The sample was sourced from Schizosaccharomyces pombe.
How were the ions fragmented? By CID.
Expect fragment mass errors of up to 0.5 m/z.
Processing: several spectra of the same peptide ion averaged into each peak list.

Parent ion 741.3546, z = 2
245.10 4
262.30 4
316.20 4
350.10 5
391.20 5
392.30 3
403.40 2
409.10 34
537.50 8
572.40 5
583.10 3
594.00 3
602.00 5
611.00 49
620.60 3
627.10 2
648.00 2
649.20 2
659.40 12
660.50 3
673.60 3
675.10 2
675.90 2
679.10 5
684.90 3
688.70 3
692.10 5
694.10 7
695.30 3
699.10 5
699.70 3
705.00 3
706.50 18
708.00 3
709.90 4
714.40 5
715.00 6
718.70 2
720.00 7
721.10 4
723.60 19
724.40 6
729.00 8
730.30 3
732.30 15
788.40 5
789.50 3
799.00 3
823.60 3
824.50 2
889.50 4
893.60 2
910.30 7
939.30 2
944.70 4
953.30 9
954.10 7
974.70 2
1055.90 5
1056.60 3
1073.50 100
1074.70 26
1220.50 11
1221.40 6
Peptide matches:
#1 NFFPSTESPVSNR [99%]
Chemical formula: C65H96N18O22
Theoretical neutral mass: 1480.6947 Da
Matched intensity: 57%
Bond coverage: 6 of 12
Protein: Protein MON2 homolog (mon2, Q09853)
Taxon: Schizosaccharomyces pombe
What each peak is: 572.40 (y5), 659.40 (y6), 788.40 (y7), 889.50 (y8), 1073.50 (y10), 1220.50 (y11), 611.00 (y11^2), 409.10 (b3), 910.30 (b8), 245.10 (b2-NH3), 391.20 (b3-H2O), 732.30 (precursor-H2O^2), 660.50 (y6 isotope), 789.50 (y7 isotope), 1074.70 (y10 isotope), 1221.40 (y11 isotope)